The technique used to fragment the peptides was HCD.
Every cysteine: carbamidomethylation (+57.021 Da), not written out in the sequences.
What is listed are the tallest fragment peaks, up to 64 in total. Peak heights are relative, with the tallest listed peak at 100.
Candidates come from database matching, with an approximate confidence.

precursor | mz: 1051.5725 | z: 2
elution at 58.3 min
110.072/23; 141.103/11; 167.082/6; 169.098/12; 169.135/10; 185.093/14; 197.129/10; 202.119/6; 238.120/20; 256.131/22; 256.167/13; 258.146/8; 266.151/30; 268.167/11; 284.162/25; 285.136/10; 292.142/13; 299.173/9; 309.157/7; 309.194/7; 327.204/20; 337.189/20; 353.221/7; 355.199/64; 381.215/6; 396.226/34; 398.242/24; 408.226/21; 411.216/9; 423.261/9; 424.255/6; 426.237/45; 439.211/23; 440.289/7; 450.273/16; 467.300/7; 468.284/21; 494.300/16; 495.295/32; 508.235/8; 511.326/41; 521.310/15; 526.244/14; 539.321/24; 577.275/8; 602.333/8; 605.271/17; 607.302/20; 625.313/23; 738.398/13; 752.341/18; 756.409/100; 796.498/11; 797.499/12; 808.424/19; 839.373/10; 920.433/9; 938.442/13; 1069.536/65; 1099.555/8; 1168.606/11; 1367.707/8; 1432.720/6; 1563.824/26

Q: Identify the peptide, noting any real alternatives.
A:
1. APSVALPVAQVPTDPGHFSVL (firm)

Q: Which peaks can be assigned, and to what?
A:
- H immonium, 110.072
- a2, 141.103
- internal PS-H2O, 167.082
- b2, 169.098
- internal PV-CO, 169.135
- internal PS, 185.093
- internal PV, 197.129
- b3-H2O, 238.120
- b3, 256.131
- internal SVA, 258.146
- internal PSV-H2O, 266.151
- internal PVA, 268.167
- internal PSV, 284.162
- internal HF, 285.136
- internal PGH, 292.142
- internal VAQ, 299.173
- a4, 327.204
- b4-H2O, 337.189
- b4, 355.199
- internal PVAQ, 396.226
- a5, 398.242
- b5-H2O, 408.226
- b5, 426.237
- internal PGHF, 439.211
- internal PSVAL, 468.284
- internal PVAQV, 495.295
- a6, 511.326
- b6-H2O, 521.310
- internal PGHFS, 526.244
- b6, 539.321
- y5, 602.333
- internal PTDPGH, 605.271
- internal PGHFSV, 625.313
- y7-H2O, 738.398
- y7, 756.409
- y10, 1069.536
- y11, 1168.606
- y13, 1367.707
- y15, 1563.824

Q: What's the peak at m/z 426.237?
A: Identity of m/z 426.237: b5 - the first 5 residues (APSVA), charge 1+.